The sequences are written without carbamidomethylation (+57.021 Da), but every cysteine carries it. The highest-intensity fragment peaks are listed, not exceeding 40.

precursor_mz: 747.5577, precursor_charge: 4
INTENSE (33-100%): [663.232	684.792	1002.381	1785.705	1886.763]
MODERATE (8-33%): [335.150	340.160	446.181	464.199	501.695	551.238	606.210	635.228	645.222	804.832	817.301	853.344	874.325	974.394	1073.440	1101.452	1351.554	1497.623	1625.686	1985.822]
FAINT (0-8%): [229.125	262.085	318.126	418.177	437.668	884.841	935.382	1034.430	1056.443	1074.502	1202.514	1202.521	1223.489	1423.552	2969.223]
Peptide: RCECGPGGQVTCQEGAACRPYEECR
ID confidence: 99%
Runners-up: n/a
Molecular formula: C115H183N41O43S5 | Calculated monoisotopic mass: 2986.1997 Da | Mass error: +0.7 ppm | Intensity explained: 91% | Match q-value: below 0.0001 | Measured neutral mass: 2986.202 Da
Ion assignments:
y15 1886.76
b5 663.23
b9 1002.38
y11++ 684.79
y14 1785.71
y16 1985.82
b8 874.33
y13 1625.69
b7 817.30
y12 1497.62
b4 606.21
b10 1101.45
b3 446.18
y2 335.15
a9 974.39
PGGQ internal 340.16
y6 853.34
y11-NH3 1351.55
y13-NH3++ 804.83
b9++ 501.70
y3 464.20
b5-H2O 645.22
b10++ 551.24
y2-NH3 318.13
y9-NH3 1223.49
y15-NH3++ 935.38
b11 1202.51
y6-H2O++ 418.18
y14-NH3++ 884.84
TC internal 262.09
b8++ 437.67

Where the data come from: Species of origin: Sus scrofa domesticus. Sample details: material: spermatozoa. Digestion: trypsin. Data acquired on TripleTOF 5600.